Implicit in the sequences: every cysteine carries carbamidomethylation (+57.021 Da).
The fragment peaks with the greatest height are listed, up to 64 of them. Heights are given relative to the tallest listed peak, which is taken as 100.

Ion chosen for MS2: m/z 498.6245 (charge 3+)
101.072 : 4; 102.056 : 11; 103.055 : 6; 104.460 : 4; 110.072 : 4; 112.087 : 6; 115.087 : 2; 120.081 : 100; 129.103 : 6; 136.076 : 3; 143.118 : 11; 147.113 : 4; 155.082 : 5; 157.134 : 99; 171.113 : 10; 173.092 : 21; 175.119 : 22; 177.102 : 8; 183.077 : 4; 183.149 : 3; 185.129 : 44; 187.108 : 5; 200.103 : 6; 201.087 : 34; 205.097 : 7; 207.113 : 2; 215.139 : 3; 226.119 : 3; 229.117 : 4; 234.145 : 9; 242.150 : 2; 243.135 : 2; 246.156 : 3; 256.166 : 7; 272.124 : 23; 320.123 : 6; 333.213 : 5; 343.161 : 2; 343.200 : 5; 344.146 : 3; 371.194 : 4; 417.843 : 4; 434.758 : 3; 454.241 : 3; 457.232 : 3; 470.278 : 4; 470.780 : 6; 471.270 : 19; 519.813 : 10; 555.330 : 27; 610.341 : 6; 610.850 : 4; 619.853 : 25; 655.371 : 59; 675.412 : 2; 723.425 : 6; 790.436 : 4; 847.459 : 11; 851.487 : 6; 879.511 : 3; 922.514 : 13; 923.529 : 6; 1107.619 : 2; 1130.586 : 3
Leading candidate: ALAEAVAQLRPQAR (confidence 99%)
Modified residues: none
Elemental formula: C64H112N22O19
Calculated monoisotopic mass: 1492.8474 Da
Precursor error: +2.8 ppm
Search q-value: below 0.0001
From protein: Glycine--tRNA ligase beta subunit (glyS, A0A0H3LQ89)
Position in protein: 635-648
Protein's organism: Bordetella bronchiseptica
Residues whose order the peaks leave open: A1-L2, Q8-R10, P11-Q12
Fragment annotation:
175.119 y1
246.156 y2
471.270 y4
434.758 y7^2
470.278 y8^2
519.813 y9^2
555.330 y10^2
619.853 y11^2
655.371 y12^2
185.129 b2
256.166 b3
454.241 y4-17
610.341 y5-17
723.425 y6-17
851.487 y7-17
922.514 y8-17
610.850 y11-18^2
157.134 a2
143.118 internal-AV-28
171.113 internal-AV
173.092 internal-AE-28
183.077 internal-AE-18
200.103 internal-AQ
201.087 internal-AE
226.119 internal-PQ
242.150 internal-QL
272.124 internal-AEA
371.194 internal-AEAV
101.072 immonium Q
102.056 immonium E
112.087 immonium R-17

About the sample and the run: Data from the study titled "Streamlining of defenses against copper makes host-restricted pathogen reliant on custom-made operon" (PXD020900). The sample derives from Bordetella bronchiseptica. Sample conditions: material: cells; medium: Stainer-Scholte medium. Digestion protease: trypsin. The experiment used Q Exactive as its mass spectrometer.